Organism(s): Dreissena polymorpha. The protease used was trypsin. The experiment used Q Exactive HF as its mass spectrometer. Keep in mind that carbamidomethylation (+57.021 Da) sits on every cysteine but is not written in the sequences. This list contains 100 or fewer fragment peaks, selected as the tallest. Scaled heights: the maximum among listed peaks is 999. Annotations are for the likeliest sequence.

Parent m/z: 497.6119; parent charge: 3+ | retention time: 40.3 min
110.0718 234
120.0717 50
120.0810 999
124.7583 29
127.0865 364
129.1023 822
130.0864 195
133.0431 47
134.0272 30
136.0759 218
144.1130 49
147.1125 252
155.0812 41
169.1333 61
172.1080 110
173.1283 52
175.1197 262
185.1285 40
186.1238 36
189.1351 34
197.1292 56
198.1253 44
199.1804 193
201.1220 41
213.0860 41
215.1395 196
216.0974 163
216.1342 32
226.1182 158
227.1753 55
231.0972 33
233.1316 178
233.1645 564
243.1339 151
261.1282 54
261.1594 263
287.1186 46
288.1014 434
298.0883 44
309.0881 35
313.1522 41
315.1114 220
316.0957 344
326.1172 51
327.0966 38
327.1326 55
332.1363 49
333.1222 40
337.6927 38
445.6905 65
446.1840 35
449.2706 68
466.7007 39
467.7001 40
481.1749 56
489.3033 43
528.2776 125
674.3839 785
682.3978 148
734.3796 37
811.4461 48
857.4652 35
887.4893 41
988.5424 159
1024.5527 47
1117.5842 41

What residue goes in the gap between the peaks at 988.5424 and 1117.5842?
Gap: 129.0418 | Match: glutamate (E) | Residue mass: 129.0426

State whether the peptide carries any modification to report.
No modifications to list.

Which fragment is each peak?
* 120.0810 = F immonium
* 129.1023 = y1-H2O
* 674.3839 = y6
* 233.1645 = a2
* 261.1594 = b2
* 147.1125 = y1
* 130.0864 = y1-NH3
* 988.5424 = y9
* 528.2776 = internal PQSSK
* 449.2706 = y4
* 1024.5527 = b9-H2O
* 887.4893 = y8
* 1117.5842 = y10
* 313.1522 = internal PQS
* 337.6927 = y6²⁺
* 216.1342 = y4-H2O²⁺

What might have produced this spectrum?
LFIETNVPQSSKK (prob. 99%)

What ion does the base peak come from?
Ion: F immonium. m/z: 120.0810. Corresponds to the immonium ion of phenylalanine.

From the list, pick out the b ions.
b2.